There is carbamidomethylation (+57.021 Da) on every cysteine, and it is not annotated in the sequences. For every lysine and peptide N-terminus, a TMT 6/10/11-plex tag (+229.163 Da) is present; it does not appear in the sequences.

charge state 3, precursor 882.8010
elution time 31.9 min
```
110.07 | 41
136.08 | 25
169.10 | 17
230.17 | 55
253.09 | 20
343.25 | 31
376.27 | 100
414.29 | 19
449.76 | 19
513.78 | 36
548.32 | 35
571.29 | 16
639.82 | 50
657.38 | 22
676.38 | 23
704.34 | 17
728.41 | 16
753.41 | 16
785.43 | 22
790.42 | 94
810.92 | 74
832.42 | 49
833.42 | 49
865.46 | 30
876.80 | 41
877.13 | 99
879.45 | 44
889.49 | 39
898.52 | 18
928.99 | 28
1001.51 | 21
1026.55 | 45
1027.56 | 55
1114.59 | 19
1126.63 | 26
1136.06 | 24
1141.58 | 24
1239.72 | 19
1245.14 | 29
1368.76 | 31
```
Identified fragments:
376.27 y1 +K
548.32 y3 +GD
676.38 y4 +Q
790.42 y5 +N
889.49 y6 +V
1026.55 y7 +H
513.78 y7^2+
1141.58 y8 +D
571.29 y8^2+
639.82 y9^2+ +H
704.34 y10^2+ +E
343.25 b1 +L
414.29 b2 +A
657.38 b4 +NE
728.41 b5 +A
785.43 b6 +G
898.52 b7 +I
1027.56 b8 +E
1126.63 b9 +V
1239.72 b10 +I
1368.76 b11 +E
753.41 b12^2+ +H
810.92 b13^2+ +D
879.45 b14^2+ +H
928.99 b15^2+ +V
1136.06 b19^2+
876.80 precursor-H2O^3+
877.13 precursor-NH3^3+
253.09 internal HD
110.07 imm. H
230.17 tag ion
Best candidate: LANEAGIEVIEHDHVNQGDK
Confidence: 0.99
Modified residues: only the fixed ones | Calculated monoisotopic mass: 2645.3815 Da | Precursor error: -0.1 ppm | Matched intensity: 82% | Species: Oceanidesulfovibrio marinus

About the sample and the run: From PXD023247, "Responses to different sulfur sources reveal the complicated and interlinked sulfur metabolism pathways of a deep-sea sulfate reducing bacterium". Origin (species): Oceanidesulfovibrio marinus. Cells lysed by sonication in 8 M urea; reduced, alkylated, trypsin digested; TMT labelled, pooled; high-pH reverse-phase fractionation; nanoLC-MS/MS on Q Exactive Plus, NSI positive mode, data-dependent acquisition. Proteins were proteolysed with trypsin. MS instrument: Q Exactive Plus | fragmentation: HCD.